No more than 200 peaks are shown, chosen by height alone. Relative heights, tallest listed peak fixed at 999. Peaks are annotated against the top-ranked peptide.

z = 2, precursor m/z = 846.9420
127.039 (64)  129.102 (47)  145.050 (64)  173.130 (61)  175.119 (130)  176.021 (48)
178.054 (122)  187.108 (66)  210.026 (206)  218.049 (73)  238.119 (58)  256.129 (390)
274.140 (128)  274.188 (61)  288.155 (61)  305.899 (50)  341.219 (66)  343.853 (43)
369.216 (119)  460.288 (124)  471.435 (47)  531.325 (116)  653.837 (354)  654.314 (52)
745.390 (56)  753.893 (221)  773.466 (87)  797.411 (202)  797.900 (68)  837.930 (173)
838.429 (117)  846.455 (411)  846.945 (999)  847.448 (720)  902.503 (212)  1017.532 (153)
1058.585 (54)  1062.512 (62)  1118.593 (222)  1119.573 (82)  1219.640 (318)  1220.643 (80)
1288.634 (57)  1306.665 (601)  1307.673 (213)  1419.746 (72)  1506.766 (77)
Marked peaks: y1 at 175.119, b2 at 187.108, b3-H2O at 256.129, b3 at 274.140, y2 at 274.188, int(SSI) at 288.155, b4-H2O at 369.216, y4 at 460.288, y5 at 531.325, y12++ at 653.837, y14++ at 753.893, y7 at 773.466, y15++ at 797.411, parent-H2O++ at 837.930, parent-H2O++ iso1 at 838.429, parent++ at 846.945, parent++ iso1 at 847.448, y8 at 902.503, y9 at 1017.532, y10 at 1118.593, y11 at 1219.640, y11 iso1 at 1220.643, y12 at 1306.665, y12 iso1 at 1307.673, y13 at 1419.746, y14 at 1506.766
Proposed peptide: VSSISTTDENKASVVR (very high)
Modifications: none | Chemical formula: C69H121N21O28 | Precursor mass error: +0.3 ppm | Explained intensity: 77% | Cleavages seen: 13 of 15

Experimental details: The sample material stems from Arabidopsis thaliana. The protease used was trypsin. The instrument used was Q Exactive.